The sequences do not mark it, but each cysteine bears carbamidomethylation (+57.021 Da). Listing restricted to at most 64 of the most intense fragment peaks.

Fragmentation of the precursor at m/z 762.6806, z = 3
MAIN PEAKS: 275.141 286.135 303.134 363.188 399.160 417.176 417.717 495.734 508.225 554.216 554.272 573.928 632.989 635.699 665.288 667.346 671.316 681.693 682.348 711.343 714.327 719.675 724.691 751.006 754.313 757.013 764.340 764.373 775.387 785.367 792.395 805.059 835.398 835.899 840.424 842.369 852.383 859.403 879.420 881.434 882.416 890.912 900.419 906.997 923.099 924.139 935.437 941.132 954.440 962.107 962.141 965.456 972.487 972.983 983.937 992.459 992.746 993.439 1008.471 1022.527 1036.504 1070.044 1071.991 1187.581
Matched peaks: 363.19 -> y3, 965.46 -> y8, 1036.50 -> y9, 711.34 -> y12++, 835.40 -> y14++, 935.44 -> y16++, 992.46 -> y17++, 303.13 -> b2, 417.18 -> b3, 890.91 -> y15-H2O++, 983.94 -> y17-NH3++, 399.16 -> b3-H2O, 275.14 -> a2, 757.01 -> parent-NH3+++, 835.90 -> y14++ 13C
Candidates:
  [+26.0157]-EFNAETFTFHADICTLSEK	uncertain, 40%
  other	uncertain, 60%
Observed mass: 2285.020 Da

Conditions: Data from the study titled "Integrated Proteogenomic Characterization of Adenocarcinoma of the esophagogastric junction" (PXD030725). Species sampled: Homo sapiens. Conditions of this sample: material: esophagogastric junction tissue. Protein digestion was performed with trypsin. Spectrometer: autoflex.